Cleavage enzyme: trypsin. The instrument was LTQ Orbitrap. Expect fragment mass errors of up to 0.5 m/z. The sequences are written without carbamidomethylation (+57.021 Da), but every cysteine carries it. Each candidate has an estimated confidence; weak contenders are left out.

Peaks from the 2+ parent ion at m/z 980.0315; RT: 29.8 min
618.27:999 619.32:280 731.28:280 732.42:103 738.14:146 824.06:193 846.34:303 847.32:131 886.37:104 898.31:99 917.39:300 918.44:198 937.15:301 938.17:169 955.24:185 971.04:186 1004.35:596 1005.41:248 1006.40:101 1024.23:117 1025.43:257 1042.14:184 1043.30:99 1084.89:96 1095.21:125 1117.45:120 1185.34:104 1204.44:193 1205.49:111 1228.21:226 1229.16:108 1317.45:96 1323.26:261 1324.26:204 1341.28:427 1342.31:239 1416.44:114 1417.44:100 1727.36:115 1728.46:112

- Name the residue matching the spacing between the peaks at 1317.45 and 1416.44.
  It works out to 98.99, which fits valine (V) (residue mass 99.07).

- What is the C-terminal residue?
  R = arginine.

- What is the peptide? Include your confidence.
  LDNTVVLSISADLPFAAGR 99%

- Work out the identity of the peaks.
  618.27 [y6], 1004.35 [y10], 1341.28 [b13], 846.34 [y8], 917.39 [y9], 731.28 [y7], 619.32 [y6 13C], 1025.43 [b10-17], 1005.41 [y10 13C], 1342.31 [b13 13C], 918.44 [y9 13C], 1204.44 [y12], 971.04 [precursor-18^2], 955.24 [b9], 738.14 [b7-17], 847.32 [y8 13C], 1117.45 [y11], 1416.44 [y14], 1205.49 [y12 13C], 732.42 [y7 13C], 1417.44 [y14 13C], 1317.45 [y13]

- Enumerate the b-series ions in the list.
  b9 and b13.

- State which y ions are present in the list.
  y6, y7, y8, y9, y10, y11, y12, y13 and y14.